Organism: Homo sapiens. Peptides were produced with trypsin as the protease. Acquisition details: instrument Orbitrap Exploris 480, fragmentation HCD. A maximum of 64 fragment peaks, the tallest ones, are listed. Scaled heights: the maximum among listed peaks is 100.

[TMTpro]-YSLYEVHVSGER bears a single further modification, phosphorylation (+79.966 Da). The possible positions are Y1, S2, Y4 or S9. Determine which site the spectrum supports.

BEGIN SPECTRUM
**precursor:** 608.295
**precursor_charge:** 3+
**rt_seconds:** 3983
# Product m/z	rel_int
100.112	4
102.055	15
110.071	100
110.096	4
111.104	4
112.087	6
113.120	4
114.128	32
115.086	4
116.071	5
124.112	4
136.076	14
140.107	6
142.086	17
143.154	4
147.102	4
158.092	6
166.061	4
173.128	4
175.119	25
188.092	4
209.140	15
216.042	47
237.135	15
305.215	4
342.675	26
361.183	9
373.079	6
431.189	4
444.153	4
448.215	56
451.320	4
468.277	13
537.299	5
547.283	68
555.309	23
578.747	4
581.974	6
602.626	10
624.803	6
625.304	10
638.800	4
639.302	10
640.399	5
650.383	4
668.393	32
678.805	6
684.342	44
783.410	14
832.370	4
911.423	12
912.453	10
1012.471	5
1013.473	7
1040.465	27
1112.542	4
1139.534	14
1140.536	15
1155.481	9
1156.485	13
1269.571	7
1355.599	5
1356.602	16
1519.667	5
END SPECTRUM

Answer: Y4 ([TMTpro]-YSLY[Phospho]EVHVSGER). A modification at Y4 accounts for b2 at 555.309, b3 at 668.393 and y9 at 1155.481, whereas one at S2 does not. Y4 accounts for b1 at 468.277, b2 at 555.309 and b3 at 668.393, which Y1 cannot do. Agreement with y4 at 448.215, y5 at 547.283 and y6 at 684.342 is found for Y4 but not for S9.

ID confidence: 0.99
Assigned peaks:
imm. E: 102.055
imm. H: 110.071
imm. R-NH3: 112.087
imm. Y: 136.076
y1-NH3: 158.092
y1: 175.119
VH-CO internal: 209.140
imm. Y(ph): 216.042
VH internal: 237.135
intact tag: 305.215
y6²⁺: 342.675
y3: 361.183
Y[Phospho]E internal: 373.079
y4-NH3: 431.189
SLY[Phospho] internal: 444.153
y4: 448.215
b1: 468.277
b2-H2O: 537.299
y5: 547.283
b2: 555.309
b7²⁺: 638.800
a3: 640.399
b3-H2O: 650.383
b3: 668.393
y6: 684.342
y7: 783.410
b4: 911.423
y8: 912.453
a5: 1012.471
b5: 1040.465
b6: 1139.534
b6 iso1: 1140.536
y9: 1155.481
y9 iso1: 1156.485
y11: 1355.599